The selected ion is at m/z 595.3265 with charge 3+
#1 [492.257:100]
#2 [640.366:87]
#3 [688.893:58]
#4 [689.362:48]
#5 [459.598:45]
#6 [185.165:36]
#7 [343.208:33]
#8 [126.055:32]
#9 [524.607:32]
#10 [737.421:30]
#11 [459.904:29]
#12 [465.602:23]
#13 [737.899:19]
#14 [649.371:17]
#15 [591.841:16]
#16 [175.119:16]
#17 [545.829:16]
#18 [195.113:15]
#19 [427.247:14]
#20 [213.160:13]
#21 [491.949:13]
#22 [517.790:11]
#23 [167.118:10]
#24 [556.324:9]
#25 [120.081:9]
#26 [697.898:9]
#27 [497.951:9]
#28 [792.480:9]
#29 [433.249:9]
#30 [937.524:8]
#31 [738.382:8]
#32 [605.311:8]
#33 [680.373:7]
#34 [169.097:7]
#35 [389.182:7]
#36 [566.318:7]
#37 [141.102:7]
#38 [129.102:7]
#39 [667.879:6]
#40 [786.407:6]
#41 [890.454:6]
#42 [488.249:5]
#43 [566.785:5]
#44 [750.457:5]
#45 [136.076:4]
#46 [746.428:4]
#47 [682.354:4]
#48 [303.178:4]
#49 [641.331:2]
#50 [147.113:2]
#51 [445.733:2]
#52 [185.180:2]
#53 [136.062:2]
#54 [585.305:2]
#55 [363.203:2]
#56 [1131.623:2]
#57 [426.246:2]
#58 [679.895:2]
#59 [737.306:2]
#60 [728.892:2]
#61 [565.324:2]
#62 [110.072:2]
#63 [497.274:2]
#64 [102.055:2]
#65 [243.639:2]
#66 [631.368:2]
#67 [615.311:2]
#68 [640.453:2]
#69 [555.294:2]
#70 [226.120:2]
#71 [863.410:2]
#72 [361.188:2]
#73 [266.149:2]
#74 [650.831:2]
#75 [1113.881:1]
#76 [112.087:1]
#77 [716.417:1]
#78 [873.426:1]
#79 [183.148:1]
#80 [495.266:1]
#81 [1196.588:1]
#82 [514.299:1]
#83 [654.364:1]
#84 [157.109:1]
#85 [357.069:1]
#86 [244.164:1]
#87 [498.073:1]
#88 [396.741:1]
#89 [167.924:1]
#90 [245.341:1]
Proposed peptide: VLPPPAGYVPIRT[Phospho]PAR
Probability: 99%
Modified residues: phosphorylation on T13 | Formula: C80H131N22O22P | Precursor mass error: +1.7 ppm | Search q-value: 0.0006 | Protein match: Splicing factor 3B subunit 1 (SF3B1, O75533) | Observed mass: 1782.958 Da | Stretches of unproven order: V1-L2, P5-A6, G7-Y8, P10-T13, P14-A15
Assignments:
mz,ion
175.119,y1
343.208,y3
890.454,y7
445.733,y7++
495.266,y8++
605.311,y10++
689.362,y12++
492.257,y13+++
786.407,y14++
524.607,y14+++
213.160,b2
157.109,y1-H2O
426.246,y4-H3PO4
792.480,y7-H3PO4
873.426,y7-NH3
396.741,y7-H3PO4++
556.324,y10-H3PO4++
591.841,y11-H3PO4++
640.366,y12-H3PO4++
688.893,y13-H3PO4++
737.421,y14-H3PO4++
185.165,a2
141.102,internal-PA-CO
167.118,internal-PP-CO
169.097,internal-PA
195.113,internal-PP
226.120,internal-PAG
266.149,internal-PPA
363.203,internal-PPPA
389.182,internal-PAGY
488.249,internal-PAGYV
585.305,internal-PPAGYV
112.087,imm. R-NH3
136.076,imm. Y

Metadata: Species sampled: Homo sapiens. Experimental condition: health: multiple myeloma; strain: AMO-1; extract: phosphopeptide enrichment (Fe3+-IMAC). Enzyme: trypsin. Spectra were acquired by HCD fragmentation; the instrument was Q Exactive Plus.